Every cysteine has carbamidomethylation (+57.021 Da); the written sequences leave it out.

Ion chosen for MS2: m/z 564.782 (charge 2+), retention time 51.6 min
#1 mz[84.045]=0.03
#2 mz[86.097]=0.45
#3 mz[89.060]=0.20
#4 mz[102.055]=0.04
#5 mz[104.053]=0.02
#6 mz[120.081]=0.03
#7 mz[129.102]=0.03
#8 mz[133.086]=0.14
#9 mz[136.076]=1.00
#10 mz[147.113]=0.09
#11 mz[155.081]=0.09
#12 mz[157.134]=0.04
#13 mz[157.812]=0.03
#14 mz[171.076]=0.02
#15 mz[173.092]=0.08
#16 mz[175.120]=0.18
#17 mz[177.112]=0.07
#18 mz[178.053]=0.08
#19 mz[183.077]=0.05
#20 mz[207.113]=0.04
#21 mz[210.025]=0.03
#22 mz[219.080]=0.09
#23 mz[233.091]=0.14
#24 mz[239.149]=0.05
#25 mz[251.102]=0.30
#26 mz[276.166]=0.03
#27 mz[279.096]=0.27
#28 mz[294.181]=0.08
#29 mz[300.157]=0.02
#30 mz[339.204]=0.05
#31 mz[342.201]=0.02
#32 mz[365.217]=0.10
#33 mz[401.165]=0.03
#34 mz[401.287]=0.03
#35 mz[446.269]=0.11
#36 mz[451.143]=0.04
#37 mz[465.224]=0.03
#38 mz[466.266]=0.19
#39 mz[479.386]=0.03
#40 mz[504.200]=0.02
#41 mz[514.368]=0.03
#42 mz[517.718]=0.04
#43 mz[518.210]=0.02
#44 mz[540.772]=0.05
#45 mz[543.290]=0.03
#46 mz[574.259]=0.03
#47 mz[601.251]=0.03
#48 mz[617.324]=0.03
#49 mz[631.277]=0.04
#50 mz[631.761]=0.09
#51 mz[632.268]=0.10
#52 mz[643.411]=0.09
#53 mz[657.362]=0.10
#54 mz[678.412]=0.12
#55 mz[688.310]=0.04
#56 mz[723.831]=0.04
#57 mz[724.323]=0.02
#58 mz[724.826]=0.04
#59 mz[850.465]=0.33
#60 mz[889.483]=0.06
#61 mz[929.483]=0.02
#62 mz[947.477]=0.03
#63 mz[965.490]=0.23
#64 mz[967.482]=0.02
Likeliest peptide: YDGDLVTAFK (99%)
Molecular formula: C52H77N11O17
Monoisotopic mass: 1127.5499 Da
Bonds covered: 7 of 9
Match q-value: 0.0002
Protein match: Sll0735 protein (sll0735, P74630)
Location: 124-133
Residues the ladder does not order: G3-D4, L5-V6
Fragment assignments: y1 147.113 | y2 294.181 | y3 365.217 | y4 466.266 | y6 678.412 | y8 850.465 | y9 965.490 | b2 279.096 | b4 451.143 | y1-H2O 129.102 | y9-H2O 947.477 | a2 251.102 | internal TA-H2O 155.081 | internal TA 173.092 | internal DGDL 401.165 | immonium L/I 86.097 | immonium F 120.081 | immonium Y 136.076

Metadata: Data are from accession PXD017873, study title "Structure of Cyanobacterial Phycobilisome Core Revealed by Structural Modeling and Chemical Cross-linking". The sample was sourced from Synechocystis sp. PCC 6803 substr. GT-S. The sample: treatment: BS3 chemical cross-linking. Enzyme: trypsin. The mass spectrometer used for acquisition was Q Exactive HF.